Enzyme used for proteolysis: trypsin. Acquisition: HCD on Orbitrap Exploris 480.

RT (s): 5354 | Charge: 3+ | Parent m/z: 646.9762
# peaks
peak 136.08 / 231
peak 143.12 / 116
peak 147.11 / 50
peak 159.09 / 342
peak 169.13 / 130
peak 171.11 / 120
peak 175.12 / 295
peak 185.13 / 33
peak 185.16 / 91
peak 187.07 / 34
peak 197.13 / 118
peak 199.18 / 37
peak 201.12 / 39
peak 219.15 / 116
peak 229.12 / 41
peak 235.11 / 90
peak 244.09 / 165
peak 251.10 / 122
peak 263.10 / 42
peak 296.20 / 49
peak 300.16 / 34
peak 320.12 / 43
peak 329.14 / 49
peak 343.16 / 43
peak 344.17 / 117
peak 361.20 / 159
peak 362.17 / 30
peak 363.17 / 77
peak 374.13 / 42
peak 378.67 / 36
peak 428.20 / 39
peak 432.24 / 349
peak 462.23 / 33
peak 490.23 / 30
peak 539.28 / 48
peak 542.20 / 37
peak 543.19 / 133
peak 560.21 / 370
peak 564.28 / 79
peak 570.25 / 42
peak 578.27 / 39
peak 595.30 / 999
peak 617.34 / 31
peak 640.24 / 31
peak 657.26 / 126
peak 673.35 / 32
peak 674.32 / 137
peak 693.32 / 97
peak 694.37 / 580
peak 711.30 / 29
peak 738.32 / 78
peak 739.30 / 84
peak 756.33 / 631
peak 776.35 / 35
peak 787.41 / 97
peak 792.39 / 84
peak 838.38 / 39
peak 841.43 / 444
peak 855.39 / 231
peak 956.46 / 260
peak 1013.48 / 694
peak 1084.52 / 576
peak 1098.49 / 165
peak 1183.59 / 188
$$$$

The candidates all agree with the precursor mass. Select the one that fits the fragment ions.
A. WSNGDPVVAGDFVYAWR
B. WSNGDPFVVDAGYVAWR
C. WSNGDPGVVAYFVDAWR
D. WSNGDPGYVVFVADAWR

Option A. Matched b and y ions: 15 for A, 6 for B, 6 for C and 5 for D.

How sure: firm, 99%
Peak annotations: 136.08 is immonium Y | 143.12 is int(VA-CO) | 159.09 is immonium W | 169.13 is int(PV-CO) | 171.11 is int(VA) | 175.12 is y1 | 197.13 is int(PV) | 235.11 is int(YA) | 244.09 is int(AGD) | 263.10 is int(DF) | 296.20 is int(PVV) | 320.12 is int(GDF) | 343.16 is int(VAGD) | 344.17 is y2-NH3 | 361.20 is y2 | 362.17 is int(DFV) | 374.13 is int(SNGD) | 432.24 is y3 | 539.28 is int(PVVAGD) | 542.20 is b5-H2O | 543.19 is b5-NH3 | 560.21 is b5 | 578.27 is y4-NH3 | 595.30 is y4 | 657.26 is b6 | 694.37 is y5 | 738.32 is b7-H2O | 739.30 is b7-NH3 | 756.33 is b7 | 838.38 is b8-NH3 | 841.43 is y6 | 855.39 is b8 | 956.46 is y7 | 1013.48 is y8 | 1084.52 is y9 | 1098.49 is b11 | 1183.59 is y10